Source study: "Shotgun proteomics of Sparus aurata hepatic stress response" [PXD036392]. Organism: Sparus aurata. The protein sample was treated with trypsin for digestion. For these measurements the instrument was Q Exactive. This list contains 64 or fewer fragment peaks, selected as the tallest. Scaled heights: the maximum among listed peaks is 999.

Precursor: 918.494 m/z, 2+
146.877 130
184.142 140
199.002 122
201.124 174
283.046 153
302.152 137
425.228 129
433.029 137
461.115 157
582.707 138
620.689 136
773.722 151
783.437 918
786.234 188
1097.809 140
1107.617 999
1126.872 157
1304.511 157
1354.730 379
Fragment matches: 201.124 (b2), 783.437 (y9), 1107.617 (y12)
Call: SIATENIPNLPPGGGLASK (prob. 60%)
Measured neutral mass: 1834.973 Da